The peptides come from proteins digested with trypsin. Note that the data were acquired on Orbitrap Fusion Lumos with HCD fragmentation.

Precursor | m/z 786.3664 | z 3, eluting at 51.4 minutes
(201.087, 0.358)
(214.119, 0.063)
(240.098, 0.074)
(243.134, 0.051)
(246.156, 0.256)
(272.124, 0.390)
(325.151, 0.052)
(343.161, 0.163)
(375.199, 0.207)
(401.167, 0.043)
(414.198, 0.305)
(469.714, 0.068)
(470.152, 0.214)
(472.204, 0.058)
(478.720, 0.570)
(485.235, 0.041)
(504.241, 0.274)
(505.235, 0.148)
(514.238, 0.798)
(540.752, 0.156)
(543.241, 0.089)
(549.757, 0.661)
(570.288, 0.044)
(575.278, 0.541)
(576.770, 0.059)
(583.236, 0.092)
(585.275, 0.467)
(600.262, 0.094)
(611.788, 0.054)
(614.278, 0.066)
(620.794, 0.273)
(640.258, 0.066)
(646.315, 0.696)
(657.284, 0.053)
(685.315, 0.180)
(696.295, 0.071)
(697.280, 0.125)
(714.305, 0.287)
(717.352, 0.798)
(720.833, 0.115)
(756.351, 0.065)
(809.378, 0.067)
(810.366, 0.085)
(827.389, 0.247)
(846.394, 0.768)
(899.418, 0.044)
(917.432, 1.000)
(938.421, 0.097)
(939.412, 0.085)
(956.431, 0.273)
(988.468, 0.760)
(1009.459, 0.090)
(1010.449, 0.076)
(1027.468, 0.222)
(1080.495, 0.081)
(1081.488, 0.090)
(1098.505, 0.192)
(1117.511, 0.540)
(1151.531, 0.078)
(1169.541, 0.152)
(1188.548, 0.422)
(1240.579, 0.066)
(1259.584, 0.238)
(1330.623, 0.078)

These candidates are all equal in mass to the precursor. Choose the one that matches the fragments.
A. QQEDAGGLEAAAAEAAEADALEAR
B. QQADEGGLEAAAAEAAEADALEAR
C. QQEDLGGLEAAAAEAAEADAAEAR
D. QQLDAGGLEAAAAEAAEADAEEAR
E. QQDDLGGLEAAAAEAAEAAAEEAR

E.

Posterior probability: 99%
Ion assignments:
246.156: y2
375.199: y3
504.241: y4
575.278: y5
646.315: y6
717.352: y7
846.394: y8
917.432: y9
988.468: y10
1117.511: y11
1188.548: y12
1259.584: y13
1330.623: y14
600.262: b5
657.284: b6
714.305: b7
827.389: b8
956.431: b9
1027.468: b10
1098.505: b11
1169.541: b12
1240.579: b13
899.418: y9-H2O
240.098: b2-NH3
470.152: b4-NH3
583.236: b5-NH3
640.258: b6-NH3
696.295: b7-H2O
697.280: b7-NH3
809.378: b8-H2O
810.366: b8-NH3
938.421: b9-H2O
939.412: b9-NH3
1009.459: b10-H2O
1010.449: b10-NH3
1080.495: b11-H2O
1081.488: b11-NH3
1151.531: b12-H2O
201.087: int EA
214.119: int AAA
243.134: int LE
272.124: int EAA
343.161: int DLGG
401.167: int DDLG
472.204: int QDDL